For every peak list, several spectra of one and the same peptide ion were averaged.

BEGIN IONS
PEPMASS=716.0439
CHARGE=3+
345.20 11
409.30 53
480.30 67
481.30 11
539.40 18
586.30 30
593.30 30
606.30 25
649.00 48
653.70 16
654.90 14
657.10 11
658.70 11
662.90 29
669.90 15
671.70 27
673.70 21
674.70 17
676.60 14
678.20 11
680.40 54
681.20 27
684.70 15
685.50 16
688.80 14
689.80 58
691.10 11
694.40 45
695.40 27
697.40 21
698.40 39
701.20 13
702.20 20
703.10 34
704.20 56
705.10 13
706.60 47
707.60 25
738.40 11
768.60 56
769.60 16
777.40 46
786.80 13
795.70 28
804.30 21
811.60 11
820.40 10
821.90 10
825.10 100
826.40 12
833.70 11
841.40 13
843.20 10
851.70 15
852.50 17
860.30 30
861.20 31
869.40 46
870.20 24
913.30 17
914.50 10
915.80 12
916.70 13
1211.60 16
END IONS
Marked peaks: 409.30 -> y3, 480.30 -> y4, 593.30 -> y5, 694.40 -> y6, 861.20 -> y16(2+), 539.40 -> b5, 826.40 -> b8, 1211.60 -> b12, 606.30 -> b12(2+), 662.90 -> b13(2+), 777.40 -> b15(2+), 869.40 -> b17(2+), 913.30 -> b18(2+), 768.60 -> b15-H2O(2+), 825.10 -> b16-H2O(2+), 481.30 -> y4 isotope
Peptide: LALQIDATNAEALQTLASM[+15.9949]R
Match probability: 0.90
Other possibilities: none
PTMs: oxidation on M19
Calculated mass: 2145.1100 Da
Intensity explained: 37%
Backbone bonds with an ion: 10 of 19
Source protein: Probable assembly chaperone of rpl4 (SPBC16D10.01c, Q1MTN8)
Residues whose order the peaks leave open: L1-Q4, D6-T8, N9-A12, M19-R20

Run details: The sample was taken from Schizosaccharomyces pombe. The technique used to fragment the peptides was CID. Fragments were measured at unit resolution, so match them within 0.5 m/z.